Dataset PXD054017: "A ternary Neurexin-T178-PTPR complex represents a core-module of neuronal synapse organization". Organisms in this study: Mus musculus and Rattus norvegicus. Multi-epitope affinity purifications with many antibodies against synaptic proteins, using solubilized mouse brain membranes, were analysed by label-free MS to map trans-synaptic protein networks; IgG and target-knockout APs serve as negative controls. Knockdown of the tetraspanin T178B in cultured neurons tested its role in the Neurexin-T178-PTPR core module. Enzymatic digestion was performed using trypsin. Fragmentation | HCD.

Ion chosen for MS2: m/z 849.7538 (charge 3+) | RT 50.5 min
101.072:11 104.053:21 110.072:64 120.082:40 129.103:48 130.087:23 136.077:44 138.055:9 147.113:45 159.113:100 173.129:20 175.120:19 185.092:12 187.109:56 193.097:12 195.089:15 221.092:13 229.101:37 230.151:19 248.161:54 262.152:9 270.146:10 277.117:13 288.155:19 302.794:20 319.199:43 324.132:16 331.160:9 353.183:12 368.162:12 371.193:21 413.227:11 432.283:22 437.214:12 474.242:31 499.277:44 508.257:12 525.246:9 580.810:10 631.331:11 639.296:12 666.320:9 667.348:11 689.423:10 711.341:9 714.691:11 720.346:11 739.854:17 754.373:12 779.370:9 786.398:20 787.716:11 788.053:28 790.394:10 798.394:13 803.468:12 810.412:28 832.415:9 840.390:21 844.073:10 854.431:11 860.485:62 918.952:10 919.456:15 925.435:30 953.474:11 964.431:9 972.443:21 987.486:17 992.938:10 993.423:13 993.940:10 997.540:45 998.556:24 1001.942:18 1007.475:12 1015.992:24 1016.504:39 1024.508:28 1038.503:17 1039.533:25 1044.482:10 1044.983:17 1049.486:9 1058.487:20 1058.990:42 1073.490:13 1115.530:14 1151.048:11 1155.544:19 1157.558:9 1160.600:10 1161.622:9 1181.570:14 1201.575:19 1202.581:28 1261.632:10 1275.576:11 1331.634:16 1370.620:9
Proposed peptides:
1) SVTTQGHELAMMTYHGNSGLLATK - 0.99
Mods: none
Explained intensity: 60%
Bonds covered: 20 of 23
Neutral mass: 2546.240 Da
Stretches of unproven order: S1-V2, T4-Q5, S18-G19
Peak assignments: 101.072 = immonium Q; 104.053 = immonium M; 110.072 = immonium H; 129.103 = y1-18; 130.087 = y1-17; 136.077 = immonium Y; 147.113 = y1; 159.113 = a2; 187.109 = b2; 195.089 = internal GH; 230.151 = y2-18; 248.161 = y2; 270.146 = b3-18; 288.155 = b3; 319.199 = y3; 324.132 = internal GHE; 331.160 = internal TTQ; 371.193 = b4-18; 432.283 = y4; 437.214 = internal GHEL; 499.277 = y10^2; 580.810 = y11^2; 631.331 = y12^2; 689.423 = y7; 711.341 = b7; 787.716 = y22^3; 788.053 = y22^3 isotope; 803.468 = y8; 840.390 = b8; 844.073 = precursor-17^3; 854.431 = y16^2; 860.485 = y9; 918.952 = y17^2; 919.456 = y17^2 isotope; 953.474 = b9; 964.431 = b18-18^2; 987.486 = y18^2; 992.938 = b19-18^2; 993.423 = b19-17^2; 997.540 = y10; 1001.942 = b19^2; 1007.475 = b10-17; 1015.992 = y19^2; 1024.508 = b10; 1049.486 = b20-18^2; 1058.487 = b20^2; 1058.990 = b20^2 isotope; 1155.544 = b11; 1160.600 = y11; 1370.620 = b13-17